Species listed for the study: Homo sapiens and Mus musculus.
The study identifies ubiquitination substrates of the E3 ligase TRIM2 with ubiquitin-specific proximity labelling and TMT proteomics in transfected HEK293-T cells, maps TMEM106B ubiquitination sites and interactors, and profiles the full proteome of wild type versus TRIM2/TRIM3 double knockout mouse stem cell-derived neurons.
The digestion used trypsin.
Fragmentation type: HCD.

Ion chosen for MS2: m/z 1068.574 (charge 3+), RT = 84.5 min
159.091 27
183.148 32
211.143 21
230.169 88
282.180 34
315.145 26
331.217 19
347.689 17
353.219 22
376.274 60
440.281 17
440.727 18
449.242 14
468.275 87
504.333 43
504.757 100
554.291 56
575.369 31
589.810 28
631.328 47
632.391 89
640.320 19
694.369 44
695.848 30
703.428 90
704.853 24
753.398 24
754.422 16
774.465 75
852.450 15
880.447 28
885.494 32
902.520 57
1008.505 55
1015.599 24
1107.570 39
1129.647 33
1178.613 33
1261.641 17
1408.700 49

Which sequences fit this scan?
1. (tmt)-THPEWQVATEPIAAWQNIQAAGAQK(tmt) (0.99)

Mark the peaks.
{"159.091": "W immonium", "183.148": "internal-PI-CO", "211.143": "internal-PI", "230.169": "tag ion", "282.180": "internal-PIA", "315.145": "internal-WQ", "331.217": "b(1)", "347.689": "b(4) 2+", "353.219": "internal-PIAA", "376.274": "y(1)", "440.281": "a(2)", "440.727": "b(5) 2+", "468.275": "b(2)", "504.333": "y(2)", "504.757": "b(6) 2+", "554.291": "b(7) 2+", "575.369": "y(3)", "589.810": "b(8) 2+", "631.328": "b(9)-H2O 2+", "632.391": "y(4)", "694.369": "b(4)", "695.848": "b(10)-H2O 2+", "703.428": "y(5)", "704.853": "b(10) 2+", "774.465": "y(6)", "852.450": "a(5)", "880.447": "b(5)", "885.494": "y(7)-NH3", "902.520": "y(7)", "1008.505": "b(6)", "1015.599": "y(8)", "1107.570": "b(7)", "1129.647": "y(9)", "1178.613": "b(8)", "1261.641": "b(9)-H2O", "1408.700": "b(10)"}

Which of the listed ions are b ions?
b1, b2, b4, b5, b6, b7, b8 and b10.

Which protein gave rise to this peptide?
Deoxyguanosine kinase 3 (Dguok, Q91XI5, Mus musculus), residues 61 to 85.